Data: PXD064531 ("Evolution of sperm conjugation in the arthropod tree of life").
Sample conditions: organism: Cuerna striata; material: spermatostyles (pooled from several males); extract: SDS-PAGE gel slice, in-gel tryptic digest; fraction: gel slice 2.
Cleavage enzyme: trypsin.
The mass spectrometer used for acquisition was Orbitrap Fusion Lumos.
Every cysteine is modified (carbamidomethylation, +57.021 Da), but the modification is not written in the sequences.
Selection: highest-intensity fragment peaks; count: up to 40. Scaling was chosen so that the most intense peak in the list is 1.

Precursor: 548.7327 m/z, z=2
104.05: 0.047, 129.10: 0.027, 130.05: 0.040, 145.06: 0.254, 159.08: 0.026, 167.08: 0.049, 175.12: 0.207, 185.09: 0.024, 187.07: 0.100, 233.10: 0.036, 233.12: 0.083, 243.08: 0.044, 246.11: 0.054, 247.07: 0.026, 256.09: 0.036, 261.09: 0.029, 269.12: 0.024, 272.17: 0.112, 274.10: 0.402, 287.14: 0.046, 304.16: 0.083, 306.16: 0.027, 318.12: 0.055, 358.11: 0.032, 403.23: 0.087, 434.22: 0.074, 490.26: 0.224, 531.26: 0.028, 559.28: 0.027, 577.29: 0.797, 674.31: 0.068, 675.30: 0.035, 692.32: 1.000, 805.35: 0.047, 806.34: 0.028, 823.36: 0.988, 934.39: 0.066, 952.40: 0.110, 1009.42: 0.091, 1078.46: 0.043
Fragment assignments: 175.12: y1 +R | 304.16: y2 +E | 403.23: y3 +V | 490.26: y4 +S | 577.29: y5 +S | 692.32: y6 +D | 823.36: y7 +M | 952.40: y8 +E | 1009.42: y9 +G | 145.06: b2 +SG | 274.10: b3 +E | 287.14: y2-NH3 | 559.28: y5-H2O | 674.31: y6-H2O | 805.35: y7-H2O | 806.34: y7-NH3 | 934.39: y8-H2O | 256.09: b3-H2O | 246.11: a3 | 159.08: internal-GE-CO | 187.07: internal-GE | 233.10: internal-EM-CO | 243.08: internal-EM-H2O | 247.07: internal-MD | 261.09: internal-EM
Assignment: SGEMDSSVER
Match probability: 0.99
Also possible: n/a
Molecular formula: C41H69N13O20S; Mass error: +0.5 ppm; Matched intensity: 87%; Precursor neutral mass: 1095.451 Da; Specificity: one end was not made by the enzyme; Order taken from the database: none